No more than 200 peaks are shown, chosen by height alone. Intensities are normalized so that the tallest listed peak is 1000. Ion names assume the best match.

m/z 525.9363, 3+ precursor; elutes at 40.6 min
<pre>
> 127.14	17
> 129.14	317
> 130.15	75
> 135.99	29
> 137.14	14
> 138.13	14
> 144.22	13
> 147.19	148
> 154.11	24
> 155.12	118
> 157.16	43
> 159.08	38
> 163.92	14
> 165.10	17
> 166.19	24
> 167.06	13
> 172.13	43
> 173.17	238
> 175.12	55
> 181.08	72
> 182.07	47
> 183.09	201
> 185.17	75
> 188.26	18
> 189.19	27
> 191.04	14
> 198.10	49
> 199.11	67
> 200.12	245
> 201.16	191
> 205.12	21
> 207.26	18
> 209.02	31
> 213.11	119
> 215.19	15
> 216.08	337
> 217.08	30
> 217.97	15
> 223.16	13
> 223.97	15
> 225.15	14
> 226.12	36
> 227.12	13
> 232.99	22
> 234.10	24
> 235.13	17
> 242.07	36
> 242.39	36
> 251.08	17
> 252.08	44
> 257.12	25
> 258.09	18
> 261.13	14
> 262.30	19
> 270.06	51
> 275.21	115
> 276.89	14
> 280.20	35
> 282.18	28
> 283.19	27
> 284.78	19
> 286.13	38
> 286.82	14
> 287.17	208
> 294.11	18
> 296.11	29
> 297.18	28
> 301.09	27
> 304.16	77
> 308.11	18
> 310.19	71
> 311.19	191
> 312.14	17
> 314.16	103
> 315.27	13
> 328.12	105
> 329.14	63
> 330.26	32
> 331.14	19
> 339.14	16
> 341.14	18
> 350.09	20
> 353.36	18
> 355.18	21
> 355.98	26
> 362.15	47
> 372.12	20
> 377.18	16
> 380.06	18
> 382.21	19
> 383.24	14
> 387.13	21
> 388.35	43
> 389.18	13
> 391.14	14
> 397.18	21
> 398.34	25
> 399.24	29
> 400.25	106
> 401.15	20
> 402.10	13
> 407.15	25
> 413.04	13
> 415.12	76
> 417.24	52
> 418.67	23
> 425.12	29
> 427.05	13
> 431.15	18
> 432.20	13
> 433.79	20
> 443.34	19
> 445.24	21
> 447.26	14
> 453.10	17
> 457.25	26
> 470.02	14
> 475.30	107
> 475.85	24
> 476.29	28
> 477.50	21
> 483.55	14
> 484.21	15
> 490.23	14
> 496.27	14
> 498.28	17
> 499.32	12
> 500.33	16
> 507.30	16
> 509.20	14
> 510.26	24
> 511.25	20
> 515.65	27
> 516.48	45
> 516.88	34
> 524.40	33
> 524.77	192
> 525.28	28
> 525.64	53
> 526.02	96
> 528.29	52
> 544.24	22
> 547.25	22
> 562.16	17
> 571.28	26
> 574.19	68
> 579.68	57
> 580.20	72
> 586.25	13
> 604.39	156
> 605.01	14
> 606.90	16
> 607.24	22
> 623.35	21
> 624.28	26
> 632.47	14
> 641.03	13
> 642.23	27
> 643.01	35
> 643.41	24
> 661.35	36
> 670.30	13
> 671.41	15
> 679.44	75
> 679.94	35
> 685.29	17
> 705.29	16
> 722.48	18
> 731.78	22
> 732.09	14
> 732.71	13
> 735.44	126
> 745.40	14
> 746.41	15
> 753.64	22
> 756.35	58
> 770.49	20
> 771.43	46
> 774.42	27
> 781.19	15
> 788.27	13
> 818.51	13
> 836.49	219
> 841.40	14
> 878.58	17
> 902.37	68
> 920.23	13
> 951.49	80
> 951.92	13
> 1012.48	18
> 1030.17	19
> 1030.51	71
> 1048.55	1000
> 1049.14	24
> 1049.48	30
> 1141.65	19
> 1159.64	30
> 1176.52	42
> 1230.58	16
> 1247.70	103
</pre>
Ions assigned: 147.19 = y1, 275.21 = y2, 388.35 = y3, 475.30 = y4, 604.39 = y5, 735.44 = y6, 836.49 = y7, 951.49 = y8, 1048.55 = y9, 1247.70 = y11, 400.25 = b4, 528.29 = b5, 129.14 = y1-H2O, 183.09 = b2-H2O, 311.19 = b3-H2O, 510.26 = b5-H2O, 173.17 = a2, 389.18 = y3 isotope, 401.15 = b4 isotope
Potential peptides: {"LSQAQPDTMESLKK": "99%"}
Chemical formula: C66H114N18O24S
Error: -6.6 ppm
Intensity explained: 34%
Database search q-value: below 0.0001
Source protein: AP-2 complex subunit alpha (AB1Y20_018415, A0AB34JRK4)
Location: 346-359
Protein's organism: Prymnesium parvum
Precursor neutral mass: 1574.787 Da
Order taken from the database: L1-Q3

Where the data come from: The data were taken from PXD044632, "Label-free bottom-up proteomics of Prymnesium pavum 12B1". Biological source: Prymnesium parvum. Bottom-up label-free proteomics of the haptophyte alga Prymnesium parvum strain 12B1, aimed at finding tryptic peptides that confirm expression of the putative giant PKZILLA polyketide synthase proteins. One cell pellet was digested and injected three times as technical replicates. Conditions of this sample: strain: 12B1; material: lyophilized cell pellet; extract: tryptic peptides (urea/SDS lysate). The digest was prepared with trypsin. The instrument in this experiment was Orbitrap Fusion; ions were fragmented by HCD. MS2 resolution: low (0.5 m/z tolerance).